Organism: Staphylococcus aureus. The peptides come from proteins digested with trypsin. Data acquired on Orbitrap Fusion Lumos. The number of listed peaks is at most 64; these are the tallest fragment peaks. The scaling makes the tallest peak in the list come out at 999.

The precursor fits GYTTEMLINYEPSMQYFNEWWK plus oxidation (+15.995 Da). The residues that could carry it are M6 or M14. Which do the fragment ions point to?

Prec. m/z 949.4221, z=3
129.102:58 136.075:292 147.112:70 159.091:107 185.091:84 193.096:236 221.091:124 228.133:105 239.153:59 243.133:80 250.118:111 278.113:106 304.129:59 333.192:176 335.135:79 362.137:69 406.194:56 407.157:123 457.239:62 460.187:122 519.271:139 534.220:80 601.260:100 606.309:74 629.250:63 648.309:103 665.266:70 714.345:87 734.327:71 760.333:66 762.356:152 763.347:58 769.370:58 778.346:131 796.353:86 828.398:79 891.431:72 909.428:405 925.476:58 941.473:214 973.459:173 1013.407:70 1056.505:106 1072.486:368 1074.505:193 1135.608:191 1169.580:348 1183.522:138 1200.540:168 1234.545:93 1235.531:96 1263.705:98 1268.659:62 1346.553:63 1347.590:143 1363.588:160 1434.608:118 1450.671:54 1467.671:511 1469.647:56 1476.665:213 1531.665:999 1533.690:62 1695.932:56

The assignment to M14 agrees with y9 at 1347.590, y10 at 1434.608 and y11 at 1531.665, while the assignment to M6 does not. The position is M14, as in GYTTEMLINYEPSM(+15.99)QYFNEWWK.

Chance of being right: 99%
Peak labels:
| m/z | ion |
|---|---|
| 129.102 | y1-18 |
| 136.075 | Imm-Y |
| 147.112 | y1 |
| 159.091 | Imm-W |
| 185.091 | internal PS |
| 193.096 | a2 |
| 221.091 | b2 |
| 228.133 | internal IN |
| 250.118 | internal NY-28 |
| 278.113 | internal NY |
| 304.129 | b3-18 |
| 333.192 | y2 |
| 362.137 | internal TEM |
| 407.157 | internal NYE |
| 460.187 | internal PSM(+15.99)Q |
| 519.271 | y3 |
| 534.220 | b5-18 |
| 648.309 | y4 |
| 665.266 | b6-18 |
| 762.356 | y5 |
| 778.346 | b7-18 |
| 796.353 | b7 |
| 891.431 | b8-18 |
| 909.428 | b8 |
| 1072.486 | y7 |
| 1183.522 | y8-17 |
| 1200.540 | y8 |
| 1347.590 | y9 |
| 1434.608 | y10 |
| 1467.671 | y11-64 |
| 1531.665 | y11 |